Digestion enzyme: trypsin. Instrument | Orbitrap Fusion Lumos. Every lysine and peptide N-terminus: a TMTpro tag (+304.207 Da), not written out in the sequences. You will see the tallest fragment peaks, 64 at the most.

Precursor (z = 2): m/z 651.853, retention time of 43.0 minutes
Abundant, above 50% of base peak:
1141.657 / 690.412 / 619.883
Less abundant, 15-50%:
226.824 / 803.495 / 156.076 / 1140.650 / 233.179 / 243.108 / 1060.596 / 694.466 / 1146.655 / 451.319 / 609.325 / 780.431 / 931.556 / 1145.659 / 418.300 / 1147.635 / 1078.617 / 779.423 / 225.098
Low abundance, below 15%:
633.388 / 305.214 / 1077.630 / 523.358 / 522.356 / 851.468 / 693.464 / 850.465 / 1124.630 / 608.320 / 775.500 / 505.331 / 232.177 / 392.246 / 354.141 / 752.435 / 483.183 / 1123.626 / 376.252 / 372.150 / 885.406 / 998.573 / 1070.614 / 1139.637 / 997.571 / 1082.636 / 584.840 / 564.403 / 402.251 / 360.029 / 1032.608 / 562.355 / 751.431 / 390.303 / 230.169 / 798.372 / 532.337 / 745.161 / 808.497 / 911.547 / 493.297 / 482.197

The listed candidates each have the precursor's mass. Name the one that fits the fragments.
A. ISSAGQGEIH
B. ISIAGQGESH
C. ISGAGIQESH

Candidate C, ISGAGIQESH. b and y ions matched to peaks: 6 for A, 10 for B and 14 for C.

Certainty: confident
Peak identities:
- 690.412: b5
- 803.495: b6
- 156.076: y1
- 243.108: y2
- 1060.596: b8
- 931.556: b7
- 418.300: b1
- 1147.635: b9
- 225.098: y2-H2O
- 633.388: b4
- 305.214: cleaved tag
- 775.500: a6
- 505.331: b2
- 354.141: y3-H2O
- 483.183: y4-NH3
- 372.150: y3
- 885.406: y9
- 1032.608: a8
- 562.355: b3
- 390.303: a1
- 798.372: y8
- 482.197: y4-H2O